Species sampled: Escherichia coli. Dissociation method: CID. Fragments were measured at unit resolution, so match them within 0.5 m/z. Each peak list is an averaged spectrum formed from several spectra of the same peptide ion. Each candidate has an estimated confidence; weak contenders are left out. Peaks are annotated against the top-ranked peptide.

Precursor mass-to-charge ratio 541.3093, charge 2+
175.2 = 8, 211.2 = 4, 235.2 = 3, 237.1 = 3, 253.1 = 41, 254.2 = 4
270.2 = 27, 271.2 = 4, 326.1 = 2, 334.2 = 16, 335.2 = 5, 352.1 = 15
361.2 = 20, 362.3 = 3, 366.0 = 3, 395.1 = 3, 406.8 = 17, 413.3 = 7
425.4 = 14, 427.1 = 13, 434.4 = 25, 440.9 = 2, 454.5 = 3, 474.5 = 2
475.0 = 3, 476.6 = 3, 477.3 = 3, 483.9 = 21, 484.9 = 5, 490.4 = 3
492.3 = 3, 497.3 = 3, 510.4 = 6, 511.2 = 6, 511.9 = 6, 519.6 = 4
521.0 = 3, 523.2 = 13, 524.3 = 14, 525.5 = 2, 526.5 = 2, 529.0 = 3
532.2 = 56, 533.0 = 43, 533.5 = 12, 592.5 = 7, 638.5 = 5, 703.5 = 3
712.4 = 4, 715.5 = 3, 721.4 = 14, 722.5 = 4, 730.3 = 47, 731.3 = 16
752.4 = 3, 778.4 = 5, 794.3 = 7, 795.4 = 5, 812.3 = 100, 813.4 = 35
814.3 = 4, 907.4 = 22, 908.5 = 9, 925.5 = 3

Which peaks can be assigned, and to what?
812.3 = y7; 532.2 = p-H2O^2; 253.1 = b2-NH3; 813.4 = y7 13C; 270.2 = b2; 907.4 = b8; 361.2 = y3; 406.8 = y7^2; 721.4 = b6; 908.5 = b8 13C; 175.2 = y1; 592.5 = b5; 778.4 = b7; 722.5 = b6 13C; 703.5 = b6-H2O; 362.3 = y3 13C; 715.5 = y6

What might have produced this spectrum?
IRPPKEGER, 99%

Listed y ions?
y1, y3, y6 and y7.

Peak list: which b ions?
b2, b5, b6, b7 and b8.

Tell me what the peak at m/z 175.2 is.
Identity of m/z 175.2: y1 - the last residue (R), charge 1+.